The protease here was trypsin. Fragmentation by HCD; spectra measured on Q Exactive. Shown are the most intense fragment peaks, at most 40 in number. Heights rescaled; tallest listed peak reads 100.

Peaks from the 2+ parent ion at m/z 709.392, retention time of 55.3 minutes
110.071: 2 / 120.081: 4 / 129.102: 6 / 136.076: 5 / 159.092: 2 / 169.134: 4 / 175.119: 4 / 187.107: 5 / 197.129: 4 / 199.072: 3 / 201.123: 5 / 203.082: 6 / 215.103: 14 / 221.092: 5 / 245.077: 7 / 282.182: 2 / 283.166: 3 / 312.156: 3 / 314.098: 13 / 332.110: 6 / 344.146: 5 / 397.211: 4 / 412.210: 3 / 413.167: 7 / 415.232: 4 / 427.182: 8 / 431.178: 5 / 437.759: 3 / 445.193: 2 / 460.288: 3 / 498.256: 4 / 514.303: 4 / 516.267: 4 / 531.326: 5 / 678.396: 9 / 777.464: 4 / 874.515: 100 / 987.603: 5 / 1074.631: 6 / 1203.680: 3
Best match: VDESLPVFAVVSR, probability 99%
PTMs: none; Matched intensity: 79%; Bonds covered: 9 of 12; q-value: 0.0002; Measured neutral mass: 1416.769 Da; Residues the ladder does not order: V1-D2, V10-S12
Fragment matches:
y1: 175.119
y4: 460.288
y5: 531.326
y6: 678.396
y7: 777.464
y8: 874.515
y8 2+: 437.759
y9: 987.603
y10: 1074.631
y11: 1203.680
b2: 215.103
b3: 344.146
b4: 431.178
y5-NH3: 514.303
b4-H2O: 413.167
a2: 187.107
int. PV-CO: 169.134
int. PV: 197.129
int. SL: 201.123
int. DE: 245.077
int. DES-H2O: 314.098
int. DES: 332.110
int. PVFA: 415.232
int. DESL: 445.193
immonium F: 120.081